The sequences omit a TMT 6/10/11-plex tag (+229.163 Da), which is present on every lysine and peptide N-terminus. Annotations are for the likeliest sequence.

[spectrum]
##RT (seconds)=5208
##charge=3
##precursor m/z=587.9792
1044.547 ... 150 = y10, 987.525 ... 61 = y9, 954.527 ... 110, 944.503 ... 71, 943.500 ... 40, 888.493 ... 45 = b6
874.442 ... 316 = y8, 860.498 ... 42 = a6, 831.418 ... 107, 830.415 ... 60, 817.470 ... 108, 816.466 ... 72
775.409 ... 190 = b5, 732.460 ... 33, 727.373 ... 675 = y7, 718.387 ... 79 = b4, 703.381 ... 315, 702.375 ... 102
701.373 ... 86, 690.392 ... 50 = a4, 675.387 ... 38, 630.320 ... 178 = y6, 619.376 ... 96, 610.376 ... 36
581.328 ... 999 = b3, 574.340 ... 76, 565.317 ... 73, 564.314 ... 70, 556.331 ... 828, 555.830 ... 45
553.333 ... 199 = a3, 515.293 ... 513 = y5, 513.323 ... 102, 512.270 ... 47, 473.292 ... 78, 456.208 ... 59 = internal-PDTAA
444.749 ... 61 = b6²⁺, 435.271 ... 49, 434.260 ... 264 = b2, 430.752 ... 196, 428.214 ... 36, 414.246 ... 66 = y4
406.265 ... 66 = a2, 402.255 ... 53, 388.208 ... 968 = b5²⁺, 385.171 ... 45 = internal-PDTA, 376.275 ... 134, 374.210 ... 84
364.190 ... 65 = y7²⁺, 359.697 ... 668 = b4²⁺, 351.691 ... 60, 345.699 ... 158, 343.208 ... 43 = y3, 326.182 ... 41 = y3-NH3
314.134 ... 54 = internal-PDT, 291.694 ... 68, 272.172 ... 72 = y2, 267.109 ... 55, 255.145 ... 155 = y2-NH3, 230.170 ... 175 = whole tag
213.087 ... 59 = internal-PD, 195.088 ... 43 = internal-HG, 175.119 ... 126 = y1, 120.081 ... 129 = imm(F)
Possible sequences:
- GFFHGIFPDTAAPR [high]
Mods: only the fixed ones | Monoisotopic mass: 1760.9201 Da | Precursor error: -2.5 ppm | Cleavages seen: 12 of 13 | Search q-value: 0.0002 | Source protein: Tyrosine--tRNA ligase, mitochondrial (TyrRS-m, Q9W107) | Residues: 35-48 | Precursor neutral mass: 1760.916 Da | Stretches of unproven order: G1-F2
Apparently also in the isolation window: ATATELLEHEFIR (3+, m/z 586.99): 402.255 -> b2; 435.271 -> y3; 473.292 -> b3; 564.314 -> y4; 574.340 -> b4; 701.373 -> y5; 703.381 -> b5; 816.466 -> b6; 830.415 -> y6; 943.500 -> y7

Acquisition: Sample origin: Drosophila melanogaster. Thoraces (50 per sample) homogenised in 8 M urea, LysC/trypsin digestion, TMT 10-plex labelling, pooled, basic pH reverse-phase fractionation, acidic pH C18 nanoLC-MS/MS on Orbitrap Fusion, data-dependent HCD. Experimental condition: run type: fraction series; strain: w1118; material: thorax (skeletal muscle), male; mixed conditions: age 1 week and 8 weeks; fraction: 13. The digesting enzyme was trypsin. Instrument: Orbitrap Fusion, HCD.